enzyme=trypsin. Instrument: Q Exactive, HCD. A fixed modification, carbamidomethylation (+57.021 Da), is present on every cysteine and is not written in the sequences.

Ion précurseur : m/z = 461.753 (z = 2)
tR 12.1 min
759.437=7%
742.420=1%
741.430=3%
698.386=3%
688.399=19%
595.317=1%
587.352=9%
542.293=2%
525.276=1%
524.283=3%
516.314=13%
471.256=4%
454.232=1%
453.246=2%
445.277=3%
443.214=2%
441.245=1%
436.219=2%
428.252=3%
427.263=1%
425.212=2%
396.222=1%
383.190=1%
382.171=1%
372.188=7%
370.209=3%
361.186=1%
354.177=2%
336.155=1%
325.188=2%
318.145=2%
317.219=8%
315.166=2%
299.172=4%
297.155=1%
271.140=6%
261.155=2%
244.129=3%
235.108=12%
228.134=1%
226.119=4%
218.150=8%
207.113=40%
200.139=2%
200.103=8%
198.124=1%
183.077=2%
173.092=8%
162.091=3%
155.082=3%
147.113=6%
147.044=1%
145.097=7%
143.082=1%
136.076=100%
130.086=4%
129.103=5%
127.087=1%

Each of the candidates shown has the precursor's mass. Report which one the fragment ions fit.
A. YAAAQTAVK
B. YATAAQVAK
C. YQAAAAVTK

Final answer: B, YATAAQVAK. Count the b and y ions that match: 5 for A, 10 for B and 2 for C.

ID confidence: very high
Peak annotations: 136.08 (imm Y), 207.11 (a2), 688.40 (y7), 516.31 (y5), 235.11 (b2), 587.35 (y6), 218.15 (y2), 317.22 (y3), 200.10 (AQ internal), 173.09 (AT internal), 372.19 (TAAQ internal), 759.44 (y8), 145.10 (AT-CO internal), 147.11 (y1), 271.14 (AAQ internal), 129.10 (y1-H2O), 299.17 (AQV internal), 130.09 (y1-NH3), 226.12 (ATA-H2O internal), 370.21 (AAQV internal), 445.28 (y4), 244.13 (ATA internal), 741.43 (y8-H2O), 428.25 (y4-NH3), 155.08 (AT-H2O internal), 200.14 (y2-H2O), 315.17 (ATAA internal), 318.15 (b3-H2O), 228.13 (QV internal), 427.26 (y4-H2O), 143.08 (AA internal), 336.16 (b3)